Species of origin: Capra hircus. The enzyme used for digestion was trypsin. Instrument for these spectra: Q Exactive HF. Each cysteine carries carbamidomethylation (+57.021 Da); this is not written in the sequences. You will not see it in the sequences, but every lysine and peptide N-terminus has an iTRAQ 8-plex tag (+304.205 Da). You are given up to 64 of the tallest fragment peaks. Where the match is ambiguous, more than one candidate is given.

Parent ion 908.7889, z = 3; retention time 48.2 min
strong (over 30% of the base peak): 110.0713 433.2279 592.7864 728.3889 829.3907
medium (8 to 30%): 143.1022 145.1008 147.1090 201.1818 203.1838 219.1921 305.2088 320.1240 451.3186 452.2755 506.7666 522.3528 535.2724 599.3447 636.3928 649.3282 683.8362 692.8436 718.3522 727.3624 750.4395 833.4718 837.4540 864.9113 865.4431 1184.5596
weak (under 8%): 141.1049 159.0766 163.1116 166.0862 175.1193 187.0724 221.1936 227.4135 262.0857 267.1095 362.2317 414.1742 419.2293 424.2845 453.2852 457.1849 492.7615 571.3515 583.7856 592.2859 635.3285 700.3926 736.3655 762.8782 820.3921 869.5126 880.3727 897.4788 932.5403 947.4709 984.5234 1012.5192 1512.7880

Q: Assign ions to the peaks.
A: y1 +K = 451.3186; y2 +A = 522.3528; y3 +N = 636.3928; y4 +N = 750.4395; y5 +M[+15.9949] = 897.4788; b1 +F = 452.2755; b2 +F = 599.3447; b3 +E = 728.3889; b4 +H = 865.4431; b4 2+ = 433.2279; b5 +F = 1012.5192; b5 2+ = 506.7666; b6 2+ +G = 535.2724; b7 +D = 1184.5596; b7 2+ = 592.7864; b8 2+ +L = 649.3282; b9 2+ +S = 692.8436; b10 2+ +S = 736.3655; b12 2+ +AD = 829.3907; b13 2+ +A = 864.9113; y5-CH4SO = 833.4718; y6-CH4SO = 932.5403; b7-H2O 2+ = 583.7856; b9-H2O 2+ = 683.8362; b10-H2O 2+ = 727.3624; b11-H2O 2+ = 762.8782; b12-H2O 2+ = 820.3921; a1 = 424.2845; a2 = 571.3515; a3 = 700.3926; a4 = 837.4540; a5 = 984.5234; int. SA = 159.0766; int. AD = 187.0724; int. M[+15.9949]N = 262.0857; int. EH = 267.1095; int. FGD = 320.1240; int. FEH = 414.1742; int. HFGD = 457.1849; Imm-H = 110.0713

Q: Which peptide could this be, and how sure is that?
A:
#1 FFEHFGDLSSADAVM[+15.9949]NNAK - 0.99

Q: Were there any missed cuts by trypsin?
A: It has none.

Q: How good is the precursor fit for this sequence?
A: Calc. m/z 908.7898, error -1.0 ppm.